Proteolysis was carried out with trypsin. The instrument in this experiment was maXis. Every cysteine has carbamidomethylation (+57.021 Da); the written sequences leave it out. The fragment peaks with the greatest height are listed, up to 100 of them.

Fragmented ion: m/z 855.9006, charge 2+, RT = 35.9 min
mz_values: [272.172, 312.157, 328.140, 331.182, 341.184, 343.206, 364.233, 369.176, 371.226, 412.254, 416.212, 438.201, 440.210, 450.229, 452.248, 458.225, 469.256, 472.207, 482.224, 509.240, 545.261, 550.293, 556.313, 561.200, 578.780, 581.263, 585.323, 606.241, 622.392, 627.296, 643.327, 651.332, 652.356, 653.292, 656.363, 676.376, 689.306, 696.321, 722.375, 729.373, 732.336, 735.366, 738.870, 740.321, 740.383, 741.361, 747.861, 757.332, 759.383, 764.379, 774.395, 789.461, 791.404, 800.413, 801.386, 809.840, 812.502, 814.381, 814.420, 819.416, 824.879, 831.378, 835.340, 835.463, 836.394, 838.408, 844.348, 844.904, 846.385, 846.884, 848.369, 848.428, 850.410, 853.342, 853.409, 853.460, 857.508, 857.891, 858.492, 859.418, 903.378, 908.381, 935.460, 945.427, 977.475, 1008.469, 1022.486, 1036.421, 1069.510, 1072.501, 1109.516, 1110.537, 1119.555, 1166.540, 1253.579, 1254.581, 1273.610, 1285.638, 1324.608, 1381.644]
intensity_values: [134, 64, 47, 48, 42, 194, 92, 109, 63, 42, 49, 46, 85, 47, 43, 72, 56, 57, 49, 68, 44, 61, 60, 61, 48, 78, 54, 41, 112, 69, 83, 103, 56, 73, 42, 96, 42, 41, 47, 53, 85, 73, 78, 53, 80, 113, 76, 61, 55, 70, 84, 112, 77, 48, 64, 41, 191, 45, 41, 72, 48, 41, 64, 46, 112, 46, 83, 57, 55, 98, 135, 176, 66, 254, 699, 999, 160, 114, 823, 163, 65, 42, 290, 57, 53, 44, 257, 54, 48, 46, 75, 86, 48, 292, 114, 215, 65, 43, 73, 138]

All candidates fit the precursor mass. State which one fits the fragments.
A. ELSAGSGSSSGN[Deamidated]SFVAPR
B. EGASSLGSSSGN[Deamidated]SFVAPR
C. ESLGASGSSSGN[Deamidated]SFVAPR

C; ESLGASGSSSGN[Deamidated]SFVAPR. Matched b and y ions: 15 for A, 11 for B and 17 for C.

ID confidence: secure
Peaks accounted for:
1166.540	y12
935.460	y9
1022.486	y10
343.206	y3
848.428	y8
1381.644	y15
272.172	y2
1253.579	y13
369.176	b4-H2O
846.884	precursor-H2O++
676.376	y6
440.210	b5-H2O
738.870	y16-H2O++
791.404	y7
747.861	y16++
1109.516	y11
1324.608	y14
458.225	b5
627.296	y13++
312.157	b3-H2O
545.261	b6
689.306	b8